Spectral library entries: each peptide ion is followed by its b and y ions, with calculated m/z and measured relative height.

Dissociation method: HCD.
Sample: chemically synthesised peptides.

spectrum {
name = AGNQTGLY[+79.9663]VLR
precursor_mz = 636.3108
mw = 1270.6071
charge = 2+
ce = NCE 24
m/z,int,label
129.066,3,b2+
175.119,10,y1+
243.109,21,b3+
288.203,8,y2+
371.167,23,b4+
387.271,8,y3+
400.707,1,y6++
451.231,1,y7++
472.215,24,b5+
515.260,12,y8++
529.237,2,b6+
572.282,20,y9++
600.792,7,y10++
630.301,30,y4+
642.321,3,b7+
743.385,12,y5+
800.407,100,y6+
885.350,2,b8+
901.454,69,y7+
984.419,2,b9+
1029.513,2,y8+
1097.503,3,b10+
}

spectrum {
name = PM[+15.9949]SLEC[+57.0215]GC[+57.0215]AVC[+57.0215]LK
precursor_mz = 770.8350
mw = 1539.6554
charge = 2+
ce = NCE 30
m/z,int,label
147.113,18,y1+
245.095,89,b2+
260.197,29,y2+
332.127,45,b3+
420.228,75,y3+
445.212,17,b4+
519.296,27,y4+
574.254,18,b5+
590.333,16,y5+
648.791,5,y11++
750.364,5,y6+
807.385,49,y7+
967.416,83,y8+
1022.374,22,b9+
1096.458,66,y9+
1121.442,19,b10+
1209.542,29,y10+
1296.574,100,y11+
1443.610,6,y12+
}

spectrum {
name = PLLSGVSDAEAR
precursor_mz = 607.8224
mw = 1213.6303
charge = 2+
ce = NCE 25
m/z,int,label
175.119,2,y1+
211.144,100,b2+
246.156,14,y2+
324.228,43,b3+
375.199,2,y3+
411.260,17,b4+
446.236,10,y4+
468.282,7,b5+
502.754,9,y10++
559.296,4,y11++
561.263,6,y5+
567.350,13,b6+
648.295,33,y6+
654.382,2,b7+
747.363,9,y7+
769.409,3,b8+
804.385,28,y8+
891.417,58,y9+
969.489,3,b10+
1004.501,58,y10+
1117.585,8,y11+
}

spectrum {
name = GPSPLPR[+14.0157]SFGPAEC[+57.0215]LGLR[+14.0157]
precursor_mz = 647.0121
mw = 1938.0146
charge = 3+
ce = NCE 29
m/z,int,label
155.081,12,b2+
189.135,2,y1+
242.114,11,b3+
302.219,2,y2+
359.240,6,y3+
465.247,4,y8++
472.324,5,y4+
493.758,2,y9++
554.301,1,b11++
589.819,1,b12++
632.355,8,y5+
734.356,1,b14++
744.393,40,y13++
761.397,6,y6+
800.935,10,y14++
832.435,4,y7+
849.461,100,y15++
892.977,56,y16++
986.509,4,y9+
1010.542,1,b10+
}

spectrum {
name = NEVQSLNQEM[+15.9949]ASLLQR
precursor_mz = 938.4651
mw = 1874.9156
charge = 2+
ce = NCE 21
m/z,int,label
175.119,36,y1+
244.093,60,b2+
303.178,53,y2+
343.161,77,b3+
416.262,64,y3+
471.220,43,b4+
529.346,37,y4+
558.252,25,b5+
603.301,2,y10++
616.378,43,y5+
659.843,1,y11++
671.336,28,b6+
687.415,33,y6+
703.359,6,y12++
767.388,65,y13++
785.379,16,b7+
816.922,74,y14++
834.450,28,y7+
881.444,7,y15++
913.437,17,b8+
963.493,41,y8+
1042.480,11,b9+
1091.551,34,y9+
1189.515,11,b10+
1205.594,100,y10+
1260.552,13,b11+
1318.678,24,y11+
1347.584,10,b12+
1405.710,73,y12+
1460.669,10,b13+
1533.769,31,y13+
1573.753,9,b14+
1632.837,4,y14+
1701.811,8,b15+
}

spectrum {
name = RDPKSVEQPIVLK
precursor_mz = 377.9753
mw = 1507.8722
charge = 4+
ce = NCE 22
m/z,int,label
147.113,23,y1+
180.136,2,y3++
260.197,24,y2+
271.480,1,b7+++
272.135,100,b2+
285.205,51,y5++
314.166,5,b8+++
342.195,15,b6++
359.265,69,y3+
384.212,4,b10+++
406.717,45,b7++
413.255,16,y11+++
470.746,51,b8++
472.349,20,y4+
497.283,6,b4+
519.272,9,b9++
569.402,73,y5+
575.814,3,b10++
584.315,1,b5+
683.383,1,b6+
}

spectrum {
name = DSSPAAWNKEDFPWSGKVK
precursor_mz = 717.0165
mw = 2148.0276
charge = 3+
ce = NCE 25
m/z,int,label
147.113,7,y1+
203.066,14,b2+
246.181,4,y2+
290.098,5,b3+
387.151,3,b4+
401.235,68,y7++
431.298,5,y4+
458.188,4,b5+
474.769,22,y8++
518.330,14,y5+
529.225,5,b6+
532.282,3,y9++
596.803,1,y10++
601.260,5,b11++
674.794,8,b12++
704.409,16,y6+
715.305,4,b7+
717.872,13,y12++
723.320,3,b13++
801.462,49,y7+
810.912,25,y13++
846.431,26,y14++
881.949,18,y15++
930.476,100,y16++
948.530,8,y8+
973.992,22,y17++
1001.968,1,b18++
1063.557,4,y9+
1086.485,1,b10+
1192.600,3,y10+
1201.512,8,b11+
1348.580,3,b12+
}

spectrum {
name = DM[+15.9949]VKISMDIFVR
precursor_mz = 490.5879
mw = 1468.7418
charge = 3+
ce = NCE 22
m/z,int,label
175.119,5,y1+
211.132,6,y3++
263.070,20,b2+
267.674,13,y4++
274.187,16,y2+
325.187,4,y5++
345.678,6,b6++
362.138,7,b3+
390.707,7,y6++
411.198,5,b7++
421.256,100,y3+
434.223,4,y7++
468.712,41,b8++
490.765,18,y8++
525.254,6,b9++
534.340,35,y4+
554.813,14,y9++
603.317,9,b5+
604.347,43,y10++
649.367,56,y5+
690.349,20,b6+
780.407,11,y6+
821.390,6,b7+
867.439,6,y7+
936.417,47,b8+
980.523,5,y8+
1049.501,7,b9+
}

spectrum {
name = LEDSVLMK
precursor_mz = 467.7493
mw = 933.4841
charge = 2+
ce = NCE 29
m/z,int,label
147.113,9,y1+
243.134,31,b2+
278.153,18,y2+
358.161,2,b3+
391.237,14,y3+
490.306,3,y4+
544.261,3,b5+
577.338,16,y5+
692.365,100,y6+
821.407,73,y7+
}

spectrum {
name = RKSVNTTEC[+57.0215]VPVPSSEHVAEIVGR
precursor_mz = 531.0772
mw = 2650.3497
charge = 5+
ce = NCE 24
m/z,int,label
359.510,2,b9+++
392.533,2,b10+++
424.884,3,b11+++
427.558,13,y12+++
444.293,1,y4+
458.746,6,b8++
492.932,4,y14+++
538.761,27,b9++
548.791,2,y10++
573.336,1,y5+
579.298,5,y16+++
588.296,45,b10++
592.307,4,y11++
636.822,2,b11++
640.833,100,y12++
644.373,5,y6+
686.356,3,b12++
690.367,2,y13++
738.894,15,y14++
743.441,2,y7+
880.500,2,y8+
1280.659,1,y12+
}

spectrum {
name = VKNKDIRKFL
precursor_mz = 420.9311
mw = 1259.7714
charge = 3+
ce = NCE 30
m/z,int,label
132.102,7,y1+
228.171,7,b2+
279.170,4,y2+
282.187,7,y4++
338.729,100,y5++
342.214,4,b3+
396.242,5,y6++
460.290,5,y7++
517.311,43,y8++
563.366,11,y4+
565.346,5,b9++
581.359,41,y9++
585.336,14,b5+
676.450,8,y5+
791.477,9,y6+
919.572,7,y7+
1033.615,4,y8+
}

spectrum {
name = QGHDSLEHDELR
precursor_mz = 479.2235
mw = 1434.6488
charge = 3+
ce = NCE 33
m/z,int,label
175.119,25,y1+
186.087,3,b2+
288.203,54,y2+
323.146,2,b3+
335.169,88,y5++
399.691,10,y6++
417.246,41,y3+
438.173,1,b4+
452.699,1,b8++
456.233,7,y7++
499.749,24,y8++
525.205,2,b5+
532.273,100,y4+
557.262,27,y9++
625.792,14,y10++
638.289,3,b6+
654.302,6,y11++
669.331,52,y5+
767.332,3,b7+
798.374,21,y6+
911.458,3,y7+
998.490,6,y8+
1113.517,6,y9+
}

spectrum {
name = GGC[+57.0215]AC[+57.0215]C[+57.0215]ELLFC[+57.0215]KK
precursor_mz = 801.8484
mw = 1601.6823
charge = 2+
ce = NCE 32
m/z,int,label
115.050,3,b2+
147.113,25,y1+
275.081,100,b3+
275.208,36,y2+
346.118,24,b4+
435.238,88,y3+
506.149,18,b5+
582.307,86,y4+
629.293,28,y9++
664.812,20,y10++
695.391,52,y5+
744.827,21,y11++
773.338,8,y12++
808.475,43,y6+
908.306,10,b8+
937.518,29,y7+
1021.390,10,b9+
1097.548,67,y8+
1257.579,90,y9+
1328.616,47,y10+
}

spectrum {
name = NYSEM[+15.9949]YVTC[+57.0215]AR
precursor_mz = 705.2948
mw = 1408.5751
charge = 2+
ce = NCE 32
m/z,int,label
175.119,24,y1+
246.156,9,y2+
278.114,56,b2+
365.146,11,b3+
406.187,29,y3+
458.704,4,y7++
507.234,100,y4+
566.742,3,y9++
606.303,75,y5+
769.366,83,y6+
916.402,40,y7+
1045.444,25,y8+
1132.476,75,y9+
}